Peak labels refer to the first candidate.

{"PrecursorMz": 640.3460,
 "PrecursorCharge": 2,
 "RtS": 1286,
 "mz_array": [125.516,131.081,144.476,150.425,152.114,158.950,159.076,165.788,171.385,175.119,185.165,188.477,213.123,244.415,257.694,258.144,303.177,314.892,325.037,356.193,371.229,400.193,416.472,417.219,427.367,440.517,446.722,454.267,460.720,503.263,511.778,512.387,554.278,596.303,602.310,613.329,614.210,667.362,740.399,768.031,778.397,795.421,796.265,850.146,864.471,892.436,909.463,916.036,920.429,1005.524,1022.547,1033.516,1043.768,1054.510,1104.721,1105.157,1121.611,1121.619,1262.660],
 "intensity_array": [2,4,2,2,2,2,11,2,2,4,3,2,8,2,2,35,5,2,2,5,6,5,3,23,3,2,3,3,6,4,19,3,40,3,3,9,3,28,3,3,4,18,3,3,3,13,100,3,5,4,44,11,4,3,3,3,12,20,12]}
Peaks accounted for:
mz,ion
131.081,a2
159.076,b2
175.119,y1
258.144,b3
303.177,y2
356.193,int(INQ)
371.229,b4
400.193,y3-NH3
417.219,y3
446.722,y7-NH3^2
503.263,y8-NH3^2
511.778,y8^2
554.278,y4
596.303,b6-NH3
613.329,b6
667.362,y5
778.397,y6-NH3
795.421,y6
892.436,y7-NH3
909.463,y7
1005.524,y8-NH3
1022.547,y8
1121.619,y9
Best match: SAVINQLHNQR
Posterior probability: 0.99
Other candidates: none close
Formula: C53H90N20O17
Theoretical neutral mass: 1278.6793 Da
Error: -1.4 ppm
Backbone bonds with an ion: 9 of 10
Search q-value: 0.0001
Protein match: tRNA N6-adenosine threonylcarbamoyltransferase (tsaD, Q99SK3)
Location: 218-228
Precursor neutral mass: 1278.677 Da

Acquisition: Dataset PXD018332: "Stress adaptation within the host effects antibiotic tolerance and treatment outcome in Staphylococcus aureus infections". The origin of the sample is Staphylococcus aureus. Recorded for this sample: extract: insoluble protein fraction, trypsin digest. The digesting enzyme was trypsin. Acquisition was done on Q Exactive.